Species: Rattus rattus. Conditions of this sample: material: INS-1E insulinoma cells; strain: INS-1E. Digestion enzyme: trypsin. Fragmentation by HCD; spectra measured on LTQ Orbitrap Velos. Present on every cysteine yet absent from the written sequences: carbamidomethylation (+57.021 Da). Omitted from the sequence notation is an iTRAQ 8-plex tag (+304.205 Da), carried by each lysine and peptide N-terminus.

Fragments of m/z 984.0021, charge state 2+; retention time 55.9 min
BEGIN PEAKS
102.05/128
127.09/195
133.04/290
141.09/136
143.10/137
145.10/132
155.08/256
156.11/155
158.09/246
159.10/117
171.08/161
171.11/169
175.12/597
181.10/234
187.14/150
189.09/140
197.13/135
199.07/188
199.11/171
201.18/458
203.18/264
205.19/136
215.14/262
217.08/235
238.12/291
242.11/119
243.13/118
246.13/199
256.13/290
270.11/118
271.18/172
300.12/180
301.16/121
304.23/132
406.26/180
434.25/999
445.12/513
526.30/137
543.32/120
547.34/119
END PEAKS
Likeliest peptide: EIESTDTACIGPTLR
How sure: highly likely, 90%
Chemical formula: C75[13C]7H139N22[15N]O30S | Monoisotopic mass: 1965.9984 Da | Matched intensity: 40% | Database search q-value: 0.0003 | Protein match: Exocyst complex component (Exoc6b, A0ABK0M2U2) | Residues the ladder does not order: E3-I10, G11-L14
Marked peaks: 102.05: E immonium | 133.04: C(cam) immonium | 158.09: y1-NH3 | 175.12: y1 | 238.12: internal GPT-H2O | 256.13: internal GPT | 271.18: y2-NH3 | 406.26: a1 | 434.25: b1 | 526.30: y5-NH3 | 543.32: y5 | 547.34: b2